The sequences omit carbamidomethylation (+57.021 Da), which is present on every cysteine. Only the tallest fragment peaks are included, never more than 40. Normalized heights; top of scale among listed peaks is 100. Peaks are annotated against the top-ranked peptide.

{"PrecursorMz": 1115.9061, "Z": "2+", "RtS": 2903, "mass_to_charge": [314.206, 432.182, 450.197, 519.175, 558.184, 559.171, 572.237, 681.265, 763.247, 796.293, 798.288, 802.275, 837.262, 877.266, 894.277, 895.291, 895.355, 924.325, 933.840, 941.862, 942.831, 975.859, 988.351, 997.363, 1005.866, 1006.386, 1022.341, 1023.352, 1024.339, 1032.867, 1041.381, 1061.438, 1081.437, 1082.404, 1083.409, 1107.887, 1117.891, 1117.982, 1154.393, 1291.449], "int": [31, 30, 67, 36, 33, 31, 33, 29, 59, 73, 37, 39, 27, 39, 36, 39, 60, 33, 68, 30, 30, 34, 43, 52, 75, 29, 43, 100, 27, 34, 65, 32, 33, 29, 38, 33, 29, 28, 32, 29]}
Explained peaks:
- y4, 450.197
- y6 +CA, 681.265
- y7 +D, 796.293
- y8 +V, 895.355
- y10 +DA, 1081.437
- b5, 519.175
- b7 +ED, 763.247
- b8 +M, 894.277
- b9 +Q, 1022.341
- y4-H2O, 432.182
- b8-NH3, 877.266
Call: NADMSEDMQQDAVDCATQAM
Confidence: fairly high
Modifications: only the fixed ones
Elemental formula: C84H135N25O38S4
Monoisotopic mass: 2229.8283 Da
Precursor mass error: -13.7 ppm
Explained intensity: 31%
Bond coverage: 9 of 19
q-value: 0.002
Measured neutral mass: 2229.798 Da
Peptide ends: one end was not made by the enzyme

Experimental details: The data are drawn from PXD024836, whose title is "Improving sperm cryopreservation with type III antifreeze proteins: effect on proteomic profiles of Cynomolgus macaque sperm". The sample was digested using trypsin. The instrument was timsTOF Pro.